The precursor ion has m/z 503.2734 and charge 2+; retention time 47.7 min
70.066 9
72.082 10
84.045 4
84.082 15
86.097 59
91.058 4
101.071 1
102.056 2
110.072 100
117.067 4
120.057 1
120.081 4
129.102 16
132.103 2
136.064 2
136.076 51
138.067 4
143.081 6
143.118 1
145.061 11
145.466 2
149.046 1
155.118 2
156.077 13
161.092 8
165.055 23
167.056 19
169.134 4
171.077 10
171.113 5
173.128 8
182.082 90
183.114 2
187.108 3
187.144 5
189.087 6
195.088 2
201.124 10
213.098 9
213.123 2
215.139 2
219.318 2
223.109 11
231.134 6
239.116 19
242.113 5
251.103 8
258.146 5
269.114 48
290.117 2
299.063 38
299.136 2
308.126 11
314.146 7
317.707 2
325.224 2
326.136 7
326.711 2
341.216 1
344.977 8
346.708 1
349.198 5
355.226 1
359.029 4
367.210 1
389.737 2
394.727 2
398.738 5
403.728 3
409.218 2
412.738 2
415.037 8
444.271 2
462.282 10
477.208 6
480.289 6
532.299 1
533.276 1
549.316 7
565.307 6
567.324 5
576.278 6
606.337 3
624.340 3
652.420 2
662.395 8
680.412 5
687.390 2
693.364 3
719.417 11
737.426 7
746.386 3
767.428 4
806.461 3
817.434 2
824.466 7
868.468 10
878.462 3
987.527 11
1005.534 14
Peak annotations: y1 +Y (182.082); y2 +S (269.114); y3 +G (326.136); y7 (767.428); y8 +T (868.468); b2 +HT (239.116); b3 +K (367.210); b4 +L (480.289); b5 +S (567.324); b6 +L (680.412); b7 +G (737.426); b8 +S (824.466); b8^2 (412.738); y2-H2O (251.103); y3-H2O (308.126); b3-H2O (349.198); b4-H2O (462.282); b5-H2O (549.316); b6-H2O (662.395); b7-H2O (719.417); b8-H2O (806.461); b8-H2O^2 (403.728); a6 (652.420); prec (1005.534); int(GS-CO) (117.067); int(LG-CO) (143.118); int(GS) (145.061); int(LG) (171.113); int(LS-CO) (173.128); int(LS-H2O) (183.114); int(LS) (201.124); int(SLG) (258.146); imm. K-NH3 (84.082); imm. L/I (86.097); imm. H (110.072); imm. Y (136.076)
Peptide candidates:
1. HTKLSLGSY [firm, 99%]
Molecular formula: C45H72N12O14
Intensity explained: 62%
Source protein: LIM domain-containing protein 2 (LIMD2, Q9BT23)
Protein positions: 71-79
Measured neutral mass: 1004.532 Da
Order taken from the database: none

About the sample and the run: The sample was prepared from Homo sapiens. Conditions of this sample: extract: MHC class I immunoprecipitated peptides. These peptides were analyzed without prior protease digestion. Source instrument: orbitrap.